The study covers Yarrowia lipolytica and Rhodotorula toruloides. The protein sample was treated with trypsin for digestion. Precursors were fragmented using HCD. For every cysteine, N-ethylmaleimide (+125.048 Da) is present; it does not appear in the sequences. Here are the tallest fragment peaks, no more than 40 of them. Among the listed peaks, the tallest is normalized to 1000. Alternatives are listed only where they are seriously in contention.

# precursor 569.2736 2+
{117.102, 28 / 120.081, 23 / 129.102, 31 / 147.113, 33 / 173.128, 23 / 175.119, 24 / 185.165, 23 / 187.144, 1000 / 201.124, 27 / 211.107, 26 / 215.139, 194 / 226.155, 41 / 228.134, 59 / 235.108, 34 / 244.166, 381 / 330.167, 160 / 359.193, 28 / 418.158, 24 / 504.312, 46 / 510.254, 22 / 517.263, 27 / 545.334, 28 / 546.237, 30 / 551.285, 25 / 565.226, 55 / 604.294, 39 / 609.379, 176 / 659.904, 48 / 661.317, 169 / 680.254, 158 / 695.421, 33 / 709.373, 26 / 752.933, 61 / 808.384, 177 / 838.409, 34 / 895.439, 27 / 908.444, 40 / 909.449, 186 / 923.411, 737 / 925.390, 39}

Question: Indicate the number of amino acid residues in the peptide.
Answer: The peptide is 11 residues long.

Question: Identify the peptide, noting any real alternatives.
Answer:
1. TIDFGSSADPK - near certain, 99%

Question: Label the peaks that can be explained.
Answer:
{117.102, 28 [unassigned] / 120.081, 23 [imm F] / 129.102, 31 [y1-H2O] / 147.113, 33 [y1] / 173.128, 23 [unassigned] / 175.119, 24 [unassigned] / 185.165, 23 [unassigned] / 187.144, 1000 [a2] / 201.124, 27 [unassigned] / 211.107, 26 [unassigned] / 215.139, 194 [b2] / 226.155, 41 [y2-H2O] / 228.134, 59 [unassigned] / 235.108, 34 [unassigned] / 244.166, 381 [y2] / 330.167, 160 [b3] / 359.193, 28 [y3] / 418.158, 24 [unassigned] / 504.312, 46 [unassigned] / 510.254, 22 [unassigned] / 517.263, 27 [y5] / 545.334, 28 [unassigned] / 546.237, 30 [unassigned] / 551.285, 25 [unassigned] / 565.226, 55 [unassigned] / 604.294, 39 [y6] / 609.379, 176 [unassigned] / 659.904, 48 [unassigned] / 661.317, 169 [y7] / 680.254, 158 [unassigned] / 695.421, 33 [unassigned] / 709.373, 26 [unassigned] / 752.933, 61 [unassigned] / 808.384, 177 [y8] / 838.409, 34 [unassigned] / 895.439, 27 [unassigned] / 908.444, 40 [unassigned] / 909.449, 186 [unassigned] / 923.411, 737 [y9] / 925.390, 39 [unassigned]}

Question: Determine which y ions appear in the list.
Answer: y1, y2, y3, y5, y6, y7, y8 and y9.